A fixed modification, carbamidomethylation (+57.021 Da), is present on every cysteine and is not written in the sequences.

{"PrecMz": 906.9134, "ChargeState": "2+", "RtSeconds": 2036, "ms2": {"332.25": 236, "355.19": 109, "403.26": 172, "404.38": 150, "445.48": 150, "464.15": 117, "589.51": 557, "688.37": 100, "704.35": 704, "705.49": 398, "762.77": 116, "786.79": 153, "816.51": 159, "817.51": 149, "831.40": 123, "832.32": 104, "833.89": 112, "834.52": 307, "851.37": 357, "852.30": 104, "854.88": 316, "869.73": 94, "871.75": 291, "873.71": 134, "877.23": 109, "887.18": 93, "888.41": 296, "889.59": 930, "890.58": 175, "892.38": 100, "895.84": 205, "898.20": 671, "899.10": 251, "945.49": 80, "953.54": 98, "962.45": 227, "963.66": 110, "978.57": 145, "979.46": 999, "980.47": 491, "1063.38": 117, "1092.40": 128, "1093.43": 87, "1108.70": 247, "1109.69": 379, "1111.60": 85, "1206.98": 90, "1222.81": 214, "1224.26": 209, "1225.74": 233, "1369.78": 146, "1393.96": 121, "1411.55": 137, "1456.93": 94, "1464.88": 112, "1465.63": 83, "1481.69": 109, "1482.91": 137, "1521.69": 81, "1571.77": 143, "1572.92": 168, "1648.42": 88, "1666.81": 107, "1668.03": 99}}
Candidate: IQDSFNEAGFDWAGQK, probability 99%
Chemical formula: C81H113N21O27; Monoisotopic mass: 1811.8115 Da; Precursor mass error: +0.4 ppm; Cleavages seen: 12 of 15; Measured neutral mass: 1811.812 Da; Order not shown by the fragments: I1-Q2, A8-G9, G14-Q15
Marked peaks:
332.25 y3
403.26 y4
589.51 y5
688.37 b6-NH3
704.35 y6
816.51 b7-H2O
834.52 b7
851.37 y7
852.30 y7 iso1
888.41 b8-NH3
898.20 p-H2O²⁺
945.49 b9-NH3
962.45 b9
979.46 y9
980.47 y9 iso1
1092.40 b10-NH3
1093.43 b10-NH3 iso1
1108.70 y10
1109.69 b10
1222.81 y11
1369.78 y12
1456.93 y13
1481.69 b13
1521.69 b14-NH3
1571.77 y14
1572.92 y14 iso1
1666.81 b15

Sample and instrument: Sample conditions: organism: bioreactor sludge metagenome; material: anaerobic bioreactor sludge; extract: SDS-PAGE gel fraction, trypsin digest; method: nanoLC-MS/MS, LTQ-Orbitrap. Protein cleavage by trypsin. Precursor fragmentation: CID. Fragment tolerance: 0.5 m/z.